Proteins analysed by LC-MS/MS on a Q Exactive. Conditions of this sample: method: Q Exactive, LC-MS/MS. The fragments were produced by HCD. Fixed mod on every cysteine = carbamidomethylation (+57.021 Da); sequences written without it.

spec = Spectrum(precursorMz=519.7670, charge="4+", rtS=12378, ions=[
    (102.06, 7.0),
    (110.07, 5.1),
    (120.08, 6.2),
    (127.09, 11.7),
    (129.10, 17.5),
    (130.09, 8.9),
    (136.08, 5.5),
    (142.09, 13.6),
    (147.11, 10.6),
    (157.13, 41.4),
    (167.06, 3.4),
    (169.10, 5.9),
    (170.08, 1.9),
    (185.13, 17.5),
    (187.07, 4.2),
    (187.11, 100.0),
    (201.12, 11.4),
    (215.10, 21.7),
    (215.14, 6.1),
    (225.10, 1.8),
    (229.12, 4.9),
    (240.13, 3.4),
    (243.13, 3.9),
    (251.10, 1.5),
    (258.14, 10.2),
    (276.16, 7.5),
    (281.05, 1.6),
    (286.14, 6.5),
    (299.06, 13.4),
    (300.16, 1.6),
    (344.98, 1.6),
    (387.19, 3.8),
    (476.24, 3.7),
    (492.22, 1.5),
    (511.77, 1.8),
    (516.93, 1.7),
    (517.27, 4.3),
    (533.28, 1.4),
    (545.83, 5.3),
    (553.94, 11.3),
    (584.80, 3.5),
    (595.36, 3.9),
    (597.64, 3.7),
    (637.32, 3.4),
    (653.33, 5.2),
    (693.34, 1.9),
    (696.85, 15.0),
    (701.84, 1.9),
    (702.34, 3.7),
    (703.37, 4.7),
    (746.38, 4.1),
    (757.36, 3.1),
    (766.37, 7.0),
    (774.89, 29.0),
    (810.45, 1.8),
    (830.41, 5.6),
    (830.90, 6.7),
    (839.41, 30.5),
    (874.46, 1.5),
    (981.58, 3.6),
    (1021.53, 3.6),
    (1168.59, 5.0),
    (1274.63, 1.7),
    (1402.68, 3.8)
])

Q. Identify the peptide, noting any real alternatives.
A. DVALEGVSHFFRELAEEK
Confidence in the match: very high
Close rivals: nothing close

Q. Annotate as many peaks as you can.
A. 187.11 a2+ | 157.13 internal AL-CO | 839.41 y14++ | 774.89 y13++ | 215.10 b2+ | 129.10 y1-H2O+ | 185.13 internal AL | 696.85 y11++ | 147.11 y1+ | 258.14 a3+ | 130.09 y1-NH3+ | 276.16 y2+ | 102.06 immonium E | 766.37 y13-NH3++ | 830.90 y14-NH3++ | 286.14 b3+ | 120.08 immonium F | 215.14 internal LE-CO | 830.41 y14-H2O++ | 653.33 y10++ | 110.07 immonium H | 1168.59 y9+ | 187.07 internal EG | 746.38 y12++ | 243.13 internal LE | 387.19 y3-H2O+ | 597.64 y15+++ | 476.24 y4+ | 1021.53 y8+ | 584.80 y9++ | 225.10 internal SH | 516.93 y13+++ | 300.16 internal LEG | 874.46 y7+

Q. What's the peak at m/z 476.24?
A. It is y4+ at m/z 476.24: the last 4 residues (AEEK), charge 1+.

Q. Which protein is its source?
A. Ferritin light chain (FTL, P02792), residues 42 to 59.

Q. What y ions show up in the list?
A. y1, y2, y4, y7, y8, y9, y10, y11, y12, y13, y14 and y15.

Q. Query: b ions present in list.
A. b2 and b3.